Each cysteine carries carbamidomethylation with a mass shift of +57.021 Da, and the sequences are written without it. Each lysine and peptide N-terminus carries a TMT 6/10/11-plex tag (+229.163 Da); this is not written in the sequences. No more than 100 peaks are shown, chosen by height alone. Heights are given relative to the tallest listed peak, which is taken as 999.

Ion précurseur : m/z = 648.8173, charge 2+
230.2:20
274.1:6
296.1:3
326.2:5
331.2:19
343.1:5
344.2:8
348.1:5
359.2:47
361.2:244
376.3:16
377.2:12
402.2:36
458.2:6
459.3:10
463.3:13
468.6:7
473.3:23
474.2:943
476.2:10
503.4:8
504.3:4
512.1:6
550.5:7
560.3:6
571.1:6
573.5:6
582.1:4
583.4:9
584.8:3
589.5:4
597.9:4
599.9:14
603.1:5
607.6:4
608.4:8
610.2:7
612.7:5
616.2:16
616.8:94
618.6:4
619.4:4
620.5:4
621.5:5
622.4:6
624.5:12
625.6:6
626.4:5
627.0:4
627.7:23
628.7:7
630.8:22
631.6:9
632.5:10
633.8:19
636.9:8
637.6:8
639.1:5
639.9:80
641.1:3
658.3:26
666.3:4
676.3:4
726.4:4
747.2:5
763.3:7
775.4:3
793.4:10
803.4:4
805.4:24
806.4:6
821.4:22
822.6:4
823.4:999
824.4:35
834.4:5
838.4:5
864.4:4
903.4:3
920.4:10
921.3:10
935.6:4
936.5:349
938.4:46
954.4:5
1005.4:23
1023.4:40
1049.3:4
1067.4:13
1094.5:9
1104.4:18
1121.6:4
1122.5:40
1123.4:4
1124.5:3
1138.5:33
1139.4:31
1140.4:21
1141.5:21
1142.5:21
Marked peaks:
y7	823.4
b2	474.2
b6	936.5
y3	361.2
p-H2O++	639.9
b1	359.2
y8	938.4
b8	1122.5
b7	1023.4
y7 iso1	824.4
b4	658.3
y7-H2O	805.4
b7-H2O	1005.4
b5	821.4
b8 iso1	1123.4
Candidate sequences:
#1 EDPSYDSVR | firm
Mods: only the fixed ones
Molecular formula: C52[13C]4H86N13[15N]O21
Calculated monoisotopic mass: 1295.6196 Da
Error: +0.3 ppm
Bond coverage: 7 of 8
Protein: Friend leukemia integration 1 transcription factor (FLI1, Q01543)
Location: 218-226

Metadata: Taxon: Homo sapiens. Recorded for this sample: run type: fraction series; strain: Jurkat; material: cells; health: T-cell acute lymphoblastic leukemia cell line; time: 4 hours; tmt channels: vehicle (DMSO) x3, ALV1 1 µM, ALV2 1 µM; fraction: 1. Proteins were digested with trypsin. Which instrument and fragmentation? Orbitrap Fusion Lumos and CID. The fragment scans are low resolution (about ±0.5 m/z).